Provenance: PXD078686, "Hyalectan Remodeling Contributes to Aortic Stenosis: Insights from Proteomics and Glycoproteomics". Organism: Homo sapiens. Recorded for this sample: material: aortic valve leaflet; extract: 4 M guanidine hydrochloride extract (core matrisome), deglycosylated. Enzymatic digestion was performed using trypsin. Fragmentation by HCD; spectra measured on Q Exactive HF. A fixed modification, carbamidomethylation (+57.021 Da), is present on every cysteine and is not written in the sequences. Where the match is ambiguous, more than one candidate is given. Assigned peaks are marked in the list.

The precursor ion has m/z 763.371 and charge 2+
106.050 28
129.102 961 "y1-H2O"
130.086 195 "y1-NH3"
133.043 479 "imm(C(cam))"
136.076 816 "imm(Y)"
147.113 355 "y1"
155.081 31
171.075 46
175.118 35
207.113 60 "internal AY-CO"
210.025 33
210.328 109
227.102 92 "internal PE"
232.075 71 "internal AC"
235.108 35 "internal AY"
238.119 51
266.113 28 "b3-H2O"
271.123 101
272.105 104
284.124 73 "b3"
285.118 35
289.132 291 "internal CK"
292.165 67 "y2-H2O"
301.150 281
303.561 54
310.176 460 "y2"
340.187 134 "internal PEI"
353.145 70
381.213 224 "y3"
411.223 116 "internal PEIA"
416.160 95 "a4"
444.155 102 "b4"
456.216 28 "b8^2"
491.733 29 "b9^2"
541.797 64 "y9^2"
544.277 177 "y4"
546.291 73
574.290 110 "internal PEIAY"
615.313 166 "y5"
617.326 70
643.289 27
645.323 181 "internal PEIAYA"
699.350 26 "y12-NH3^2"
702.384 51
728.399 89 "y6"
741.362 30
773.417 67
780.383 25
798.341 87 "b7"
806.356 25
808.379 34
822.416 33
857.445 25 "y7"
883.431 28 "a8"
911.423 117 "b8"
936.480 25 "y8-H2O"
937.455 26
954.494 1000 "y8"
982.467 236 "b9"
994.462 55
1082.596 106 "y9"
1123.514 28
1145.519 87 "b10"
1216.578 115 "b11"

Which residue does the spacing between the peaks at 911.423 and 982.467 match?
The spacing comes out at 71.044. That corresponds to alanine (A), residue mass 71.037.

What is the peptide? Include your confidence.
(-17.03)-QTACKPEIAYAYK
How sure: firm, 99%

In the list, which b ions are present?
b3, b4, b7, b8, b9, b10 and b11.

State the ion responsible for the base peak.
m/z 954.494 corresponds to y8, i.e. the last 8 residues (PEIAYAYK), charge 1+.